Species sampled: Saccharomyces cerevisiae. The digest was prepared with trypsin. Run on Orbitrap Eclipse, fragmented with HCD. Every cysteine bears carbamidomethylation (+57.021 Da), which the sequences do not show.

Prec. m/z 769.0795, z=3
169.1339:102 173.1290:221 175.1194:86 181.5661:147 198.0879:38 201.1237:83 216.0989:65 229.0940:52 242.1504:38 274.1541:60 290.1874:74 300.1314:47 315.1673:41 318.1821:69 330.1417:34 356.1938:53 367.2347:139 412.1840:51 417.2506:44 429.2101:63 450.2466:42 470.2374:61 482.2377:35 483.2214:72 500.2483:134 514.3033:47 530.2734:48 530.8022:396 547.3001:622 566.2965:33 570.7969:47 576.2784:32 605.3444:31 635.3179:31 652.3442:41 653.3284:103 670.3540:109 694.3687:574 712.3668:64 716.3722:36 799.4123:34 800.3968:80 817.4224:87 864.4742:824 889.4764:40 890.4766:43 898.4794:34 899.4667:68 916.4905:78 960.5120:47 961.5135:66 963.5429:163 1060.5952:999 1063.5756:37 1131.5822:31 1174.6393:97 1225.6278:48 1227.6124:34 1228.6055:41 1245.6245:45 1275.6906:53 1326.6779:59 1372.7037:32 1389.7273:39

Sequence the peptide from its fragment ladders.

Precursor record: m/z 769.0795 | charge 3+ | neutral mass 2304.217 Da.

y series, C-terminal residue first, counted from water plus a proton (19.018):
y1 175.1194: +156.1016 = R
y? 450.2466: +275.1272 = a gap, perhaps F + Q, or K + M(+15.99)
y? 547.3001: +97.0535 = P
y? 694.3687: +147.0686 = F
y? 864.4742: +170.1055 = a gap, perhaps A + V, or G + L/I
y? 963.5429: +99.0687 = V
y? 1060.5952: +97.0523 = P
y? 1174.6393: +114.0441 = N
y? 1275.6906: +101.0513 = T
y? 1389.7273: +114.0367 = N
Mass difference, last y ion to MH+: 915.50 = a gap that this step does not resolve

Starting from a proton (1.007), the b series reads from the N-terminus:
b2 201.1237: +200.1164 = a gap, perhaps L/I + S, or T + V
b3 315.1673: +114.0436 = N
b4 429.2101: +114.0428 = N
b5 500.2483: +71.0382 = A
b? 670.3540: +170.1057 = a gap, perhaps A + V, or G + L/I
b? 817.4224: +147.0684 = F
b? 916.4905: +99.0681 = V
b? 1131.5822: +215.0917 = a gap, perhaps N + T, or Q + S
b? 1245.6245: +114.0423 = N

Partial sequence: (200.1164 Da)NNA(170.1057 Da)FVNTNPV(170.1055 Da)FP(275.1272 Da)R.

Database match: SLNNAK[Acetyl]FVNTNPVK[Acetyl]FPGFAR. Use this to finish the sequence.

Gap 200.1164 -> SL (200.116)
Gap 170.1057 -> K[Acetyl] (170.106)
Gap 170.1055 -> K[Acetyl] (170.106)
Gap 275.1272 -> GFA (275.127)
The whole peptide comes to 2304.202 Da, against 2304.217 measured.

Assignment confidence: probable
Peaks accounted for:
- 175.1194: y(1)
- 450.2466: y(4)
- 547.3001: y(5)
- 274.1541: y(5)^2
- 694.3687: y(6)
- 864.4742: y(7)
- 963.5429: y(8)
- 1060.5952: y(9)
- 530.8022: y(9)^2
- 1174.6393: y(10)
- 1275.6906: y(11)
- 1389.7273: y(12)
- 201.1237: b(2)
- 315.1673: b(3)
- 429.2101: b(4)
- 500.2483: b(5)
- 670.3540: b(6)
- 817.4224: b(7)
- 916.4905: b(8)
- 1131.5822: b(10)
- 566.2965: b(10)^2
- 1245.6245: b(11)
- 530.2734: y(5)-NH3
- 1372.7037: y(12)-NH3
- 412.1840: b(4)-NH3
- 482.2377: b(5)-H2O
- 483.2214: b(5)-NH3
- 652.3442: b(6)-H2O
- 653.3284: b(6)-NH3
- 799.4123: b(7)-H2O
- 800.3968: b(7)-NH3
- 898.4794: b(8)-H2O
- 899.4667: b(8)-NH3
- 1227.6124: b(11)-H2O
- 1228.6055: b(11)-NH3
- 712.3668: b(13)-H2O^2
- 173.1290: a(2)
- 198.0879: int. NT-H2O
- 216.0989: int. NT
- 229.0940: int. NN
- 242.1504: int. AK[Acetyl]
- 290.1874: int. K[Acetyl]F-CO
- 300.1314: int. NNA
- 318.1821: int. K[Acetyl]F
- 330.1417: int. NTN
- 356.1938: int. NAK[Acetyl]
- 367.2347: int. PVK[Acetyl]
- 417.2506: int. K[Acetyl]FV
- 470.2374: int. NNAK[Acetyl]
- 514.3033: int. PVK[Acetyl]F